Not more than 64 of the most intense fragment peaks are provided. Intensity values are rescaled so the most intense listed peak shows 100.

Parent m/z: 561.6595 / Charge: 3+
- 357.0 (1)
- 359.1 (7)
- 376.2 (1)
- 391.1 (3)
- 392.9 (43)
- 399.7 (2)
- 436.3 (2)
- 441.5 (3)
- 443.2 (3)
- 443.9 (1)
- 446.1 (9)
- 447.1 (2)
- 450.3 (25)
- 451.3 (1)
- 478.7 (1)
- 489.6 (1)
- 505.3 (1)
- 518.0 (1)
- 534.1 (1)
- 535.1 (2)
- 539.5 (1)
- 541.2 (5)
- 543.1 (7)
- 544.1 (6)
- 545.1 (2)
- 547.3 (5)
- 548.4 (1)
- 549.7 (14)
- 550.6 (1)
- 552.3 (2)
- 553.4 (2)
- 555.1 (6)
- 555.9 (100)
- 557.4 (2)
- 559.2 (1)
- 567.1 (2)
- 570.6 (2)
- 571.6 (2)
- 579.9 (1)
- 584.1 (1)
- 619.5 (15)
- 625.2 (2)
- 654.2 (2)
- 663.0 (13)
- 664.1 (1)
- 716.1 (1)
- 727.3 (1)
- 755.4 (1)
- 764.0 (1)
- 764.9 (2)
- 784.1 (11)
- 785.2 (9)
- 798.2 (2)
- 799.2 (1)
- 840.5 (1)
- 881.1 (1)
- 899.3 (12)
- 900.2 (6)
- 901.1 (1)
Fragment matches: 359.1 y3, 446.1 y4, 784.1 y7, 392.9 y7++, 443.2 y8++, 570.6 y11++, 543.1 b3, 798.2 b6, 899.3 b7, 450.3 b7++, 619.5 b10++, 663.0 b11++, 541.2 y5-H2O, 555.9 p-H2O+++, 447.1 y4 isotope, 799.2 b6 isotope, 900.2 b7 isotope
Possible peptides: {"(tmt)-SLIPSATPQLSPSR": "99%"}
Monoisotopic mass: 1681.9566 Da | Explained intensity: 73% | Cleavages seen: 5 of 13 | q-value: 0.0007 | Source protein: Proline rich 36 (Prr36, E9PV26) | Taxon: Mus musculus | Order not fixed by the main ion series: S1-I3, P4-A6, P8-L10, P12-R14

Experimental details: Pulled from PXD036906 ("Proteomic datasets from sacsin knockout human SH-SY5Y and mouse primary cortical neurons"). Species sampled: Mus musculus. The protease here was trypsin. Tandem mass spectra were obtained by CID. Fragment tolerance: 0.5 m/z.